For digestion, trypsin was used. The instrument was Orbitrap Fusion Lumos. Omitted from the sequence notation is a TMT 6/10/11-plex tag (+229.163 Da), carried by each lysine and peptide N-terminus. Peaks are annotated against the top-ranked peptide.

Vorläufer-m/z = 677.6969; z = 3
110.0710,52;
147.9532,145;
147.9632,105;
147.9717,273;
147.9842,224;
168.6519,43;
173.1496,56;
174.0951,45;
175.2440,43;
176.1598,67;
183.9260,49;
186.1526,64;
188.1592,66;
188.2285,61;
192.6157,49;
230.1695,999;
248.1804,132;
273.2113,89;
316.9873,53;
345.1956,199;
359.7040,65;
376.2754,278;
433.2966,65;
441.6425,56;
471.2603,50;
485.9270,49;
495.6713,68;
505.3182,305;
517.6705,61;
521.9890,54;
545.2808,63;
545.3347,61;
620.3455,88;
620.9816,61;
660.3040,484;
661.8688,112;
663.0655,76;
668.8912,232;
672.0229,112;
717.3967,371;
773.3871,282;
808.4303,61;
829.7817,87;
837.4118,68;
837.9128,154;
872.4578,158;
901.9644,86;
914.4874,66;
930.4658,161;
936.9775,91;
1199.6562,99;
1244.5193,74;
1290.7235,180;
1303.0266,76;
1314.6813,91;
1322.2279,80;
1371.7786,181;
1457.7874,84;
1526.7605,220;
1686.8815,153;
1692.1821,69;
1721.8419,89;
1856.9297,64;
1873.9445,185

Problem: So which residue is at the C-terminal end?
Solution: K = lysine.

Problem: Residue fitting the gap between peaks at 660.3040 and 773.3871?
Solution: They sit 113.0831 apart, and that matches leucine or isoleucine (L/I) (residue mass 113.0841).

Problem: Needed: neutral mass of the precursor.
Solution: The calculation (m/z − 1.00728) × 3 returns 2030.069 Da.

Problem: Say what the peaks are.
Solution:
| m/z | ion |
|---|---|
| 376.2754 | y1+ +K |
| 505.3182 | y2+ +E |
| 620.3455 | y3+ +D |
| 717.3967 | y4+ +P |
| 1371.7786 | y10+ |
| 808.4303 | y12++ +ED |
| 1686.8815 | y13+ +A |
| 345.1956 | b1+ +D |
| 545.2808 | b3+ +AE |
| 660.3040 | b4+ +D |
| 773.3871 | b5+ +I |
| 872.4578 | b6+ +V |
| 1314.6813 | b10+ |
| 1526.7605 | b12+ +PD |
| 672.0229 | precursor-NH3+++ |
| 230.1695 | intact tag |

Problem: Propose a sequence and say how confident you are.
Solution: DAEDIVNTARPDEK, probability 0.99

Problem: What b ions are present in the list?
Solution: b1, b3, b4, b5, b6, b10 and b12.

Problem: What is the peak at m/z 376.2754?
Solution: m/z 376.2754, ion y1+, the last residue (K), charge 1+.

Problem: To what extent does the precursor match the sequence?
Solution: Taking 677.6968 as the calculated m/z, the error equals +0.1 ppm.